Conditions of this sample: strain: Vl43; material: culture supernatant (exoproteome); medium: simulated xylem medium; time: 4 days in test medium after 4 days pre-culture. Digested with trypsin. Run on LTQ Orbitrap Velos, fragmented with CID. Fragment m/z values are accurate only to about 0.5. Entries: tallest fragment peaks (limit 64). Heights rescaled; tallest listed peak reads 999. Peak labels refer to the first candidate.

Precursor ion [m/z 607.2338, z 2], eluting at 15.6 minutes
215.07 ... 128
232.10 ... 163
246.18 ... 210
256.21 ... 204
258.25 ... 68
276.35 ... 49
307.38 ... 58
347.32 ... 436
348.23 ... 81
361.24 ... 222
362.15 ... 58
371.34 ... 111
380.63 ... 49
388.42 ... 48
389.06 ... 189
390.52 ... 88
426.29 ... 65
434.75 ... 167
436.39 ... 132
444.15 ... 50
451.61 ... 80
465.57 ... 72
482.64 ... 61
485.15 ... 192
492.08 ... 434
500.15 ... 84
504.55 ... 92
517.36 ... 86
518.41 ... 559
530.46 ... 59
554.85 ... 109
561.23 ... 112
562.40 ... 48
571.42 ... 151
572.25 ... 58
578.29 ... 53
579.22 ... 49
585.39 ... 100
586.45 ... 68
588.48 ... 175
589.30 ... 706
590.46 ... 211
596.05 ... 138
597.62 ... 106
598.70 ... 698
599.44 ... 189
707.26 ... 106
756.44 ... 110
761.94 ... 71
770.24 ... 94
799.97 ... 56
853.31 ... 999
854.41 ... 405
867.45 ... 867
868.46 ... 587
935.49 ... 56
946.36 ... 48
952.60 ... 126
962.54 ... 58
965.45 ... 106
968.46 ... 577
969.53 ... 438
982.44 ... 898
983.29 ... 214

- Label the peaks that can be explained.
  [(232.10, "b2+"), (347.32, "b3+"), (426.29, "b4-H2O+"), (436.39, "y3+"), (444.15, "b4+"), (492.08, "y8++"), (598.70, "precursor-H2O++"), (599.44, "y4+"), (770.24, "y6+"), (867.45, "y7+"), (868.46, "y7+ isotope"), (935.49, "b8-NH3+"), (965.45, "y8-NH3+"), (982.44, "y8+"), (983.29, "y8+ isotope")]

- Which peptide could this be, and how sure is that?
  1. AC[Carbamidomethyl]DPGNYC[Propionamide]DK - good